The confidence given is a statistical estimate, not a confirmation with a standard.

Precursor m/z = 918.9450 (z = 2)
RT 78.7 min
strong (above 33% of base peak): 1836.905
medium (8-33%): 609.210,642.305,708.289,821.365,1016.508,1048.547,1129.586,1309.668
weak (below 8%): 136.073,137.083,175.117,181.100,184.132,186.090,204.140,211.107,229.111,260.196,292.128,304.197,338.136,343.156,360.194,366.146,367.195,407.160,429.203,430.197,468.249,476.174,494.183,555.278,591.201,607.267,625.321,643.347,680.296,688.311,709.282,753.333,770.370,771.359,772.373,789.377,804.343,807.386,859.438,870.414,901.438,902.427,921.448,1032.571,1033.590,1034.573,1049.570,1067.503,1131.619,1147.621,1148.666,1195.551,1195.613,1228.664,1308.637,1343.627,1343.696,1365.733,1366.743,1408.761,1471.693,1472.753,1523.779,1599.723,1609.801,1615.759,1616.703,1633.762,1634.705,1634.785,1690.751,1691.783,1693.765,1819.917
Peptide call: SDYQDVLVFQSSTYGK
ID confidence: fairly confident, 90%
PTMs: none
Chemical formula: C82H121N19O29
Precursor mass error: +9.6 ppm
Share of listed intensity explained: 40%
Backbone bonds with an ion: 12 of 15
Peaks accounted for: y(3) = 367.195, y(4) = 468.249, y(5) = 555.278, y(6) = 642.305, y(7) = 770.370, y(9) = 1016.508, y(10) = 1129.586, y(11) = 1228.664, y(12) = 1343.696, y(14) = 1634.785, b(4) = 494.183, b(5) = 609.210, b(6) = 708.289, b(7) = 821.365, b(9) = 1067.503, b(10) = 1195.551, b(14) = 1633.762, b(15) = 1690.751, y(7)-NH3 = 753.333, b(4)-H2O = 476.174, b(5)-H2O = 591.201, b(7)-NH3 = 804.343, b(8)-H2O = 902.427, b(14)-H2O = 1615.759, b(14)-NH3 = 1616.703, a(3) = 338.136, imm. Y = 136.073

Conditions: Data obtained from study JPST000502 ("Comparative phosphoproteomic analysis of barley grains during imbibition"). The sample: organism: Hordeum vulgare; strain: Golden Promise; material: embryo; extract: phosphopeptide enrichment (HAMMOC, titania). enzyme=trypsin. Run on TripleTOF 5600.